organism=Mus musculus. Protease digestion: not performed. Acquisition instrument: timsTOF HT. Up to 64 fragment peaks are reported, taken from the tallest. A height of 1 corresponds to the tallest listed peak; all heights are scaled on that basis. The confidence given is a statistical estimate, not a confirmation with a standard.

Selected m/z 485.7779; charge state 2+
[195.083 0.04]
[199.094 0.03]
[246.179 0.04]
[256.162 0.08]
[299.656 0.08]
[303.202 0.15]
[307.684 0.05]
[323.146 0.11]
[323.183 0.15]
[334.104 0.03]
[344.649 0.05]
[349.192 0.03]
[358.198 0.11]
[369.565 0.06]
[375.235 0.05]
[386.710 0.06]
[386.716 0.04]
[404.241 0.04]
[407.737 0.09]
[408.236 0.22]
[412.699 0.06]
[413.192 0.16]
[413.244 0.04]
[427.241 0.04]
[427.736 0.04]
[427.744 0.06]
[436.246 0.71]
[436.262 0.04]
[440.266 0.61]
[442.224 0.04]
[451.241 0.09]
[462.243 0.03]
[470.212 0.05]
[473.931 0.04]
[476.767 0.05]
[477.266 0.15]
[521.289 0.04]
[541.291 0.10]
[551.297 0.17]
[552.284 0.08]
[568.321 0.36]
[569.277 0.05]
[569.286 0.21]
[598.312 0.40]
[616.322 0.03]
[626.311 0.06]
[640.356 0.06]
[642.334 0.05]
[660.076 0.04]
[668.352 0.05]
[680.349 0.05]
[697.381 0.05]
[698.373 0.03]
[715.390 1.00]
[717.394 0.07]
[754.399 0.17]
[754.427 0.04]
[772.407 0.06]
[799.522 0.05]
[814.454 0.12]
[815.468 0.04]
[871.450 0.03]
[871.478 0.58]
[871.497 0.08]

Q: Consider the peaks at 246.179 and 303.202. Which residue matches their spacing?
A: gap=57.023; residue=glycine (G); residue mass=57.021

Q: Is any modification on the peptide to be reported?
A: Negative.

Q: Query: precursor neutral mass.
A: The m/z less the proton mass (1.00728), all multiplied by 2, is 969.541 Da.

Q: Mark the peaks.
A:
246.179  y2 +KV
303.202  y3 +G
440.266  y4 +H
568.321  y5 +Q
715.390  y6 +F
358.198  y6²⁺
814.454  y7 +V
407.737  y7²⁺
871.478  y8 +G
436.246  y8²⁺
256.162  b3 +VGV
668.352  b6 +FQH
427.241  b8²⁺ +GK
551.297  y5-NH3
698.373  y6-NH3
427.736  y8-NH3²⁺
640.356  a6
476.767  parent-H2O²⁺
477.266  parent-NH3²⁺
323.146  int. QHG
323.183  int. HGK
413.192  int. FQH
451.241  int. QHGK
470.212  int. FQHG

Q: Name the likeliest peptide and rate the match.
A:
* VGVFQHGKV (secure, 99%)

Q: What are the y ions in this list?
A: y2, y3, y4, y5, y6, y7 and y8.